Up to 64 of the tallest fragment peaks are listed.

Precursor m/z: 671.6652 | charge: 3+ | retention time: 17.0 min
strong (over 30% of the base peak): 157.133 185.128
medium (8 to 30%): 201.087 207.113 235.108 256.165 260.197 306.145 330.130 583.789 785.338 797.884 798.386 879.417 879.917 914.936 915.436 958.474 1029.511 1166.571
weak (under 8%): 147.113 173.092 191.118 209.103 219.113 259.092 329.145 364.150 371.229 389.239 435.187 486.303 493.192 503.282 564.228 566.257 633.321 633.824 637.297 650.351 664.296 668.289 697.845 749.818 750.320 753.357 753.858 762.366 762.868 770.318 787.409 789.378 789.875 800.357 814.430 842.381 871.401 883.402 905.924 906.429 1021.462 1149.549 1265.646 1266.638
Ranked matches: {"AIAYAEQ[+0.9840]VHAGNHFNELK": "98%"}
Mods: deamidation on Q7
Calculated monoisotopic mass: 2011.9752 Da
Error: -0.7 ppm
Matched intensity: 88%
Backbone bonds with an ion: 15 of 17
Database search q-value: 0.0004
Protein match: Rubrerythrin (Cthe_1771, A3DGB3)
Neutral mass: 2011.974 Da
Peaks accounted for: 147.11 y1; 157.13 a2; 173.09 int. AE-CO; 185.13 b2; 201.09 int. AE; 207.11 int. AY-CO; 209.10 int. HA; 235.11 int. AY; 256.17 b3; 259.09 int. EQ[+0.9840]; 260.20 y2; 306.15 int. AYA; 330.13 int. AEQ[+0.9840]; 364.15 int. YAE; 371.23 y3-H2O; 389.24 y3; 435.19 int. AYAE; 493.19 int. YAEQ[+0.9840]; 503.28 y4; 583.79 y10++; 633.32 y11++; 633.82 y11++ 13C; 650.35 y5; 697.85 y12++; 753.36 y13-H2O++; 753.86 y13-NH3++; 762.37 y13++; 762.87 y13++ 13C; 787.41 y6; 789.38 y14-NH3++; 789.88 y14-NH3++ 13C; 797.88 y14++; 798.39 y14++ 13C; 879.42 y15++; 879.92 y15++ 13C; 905.92 y16-H2O++; 906.43 y16-NH3++; 914.94 y16++; 915.44 y16++ 13C; 958.47 y8; 1029.51 y9; 1149.55 y10-NH3; 1166.57 y10; 1265.65 y11

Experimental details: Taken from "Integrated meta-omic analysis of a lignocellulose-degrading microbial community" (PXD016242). Sample conditions: organism: SEM1b microbial consortium (Ruminiclostridium thermocellum, Coprothermobacter proteolyticus, Methanothermobacter thermautotrophicus and others); material: cells from culture; medium: spruce cellulose medium; time: 13 h. Digested with trypsin. Data were collected with HCD fragmentation on Q Exactive.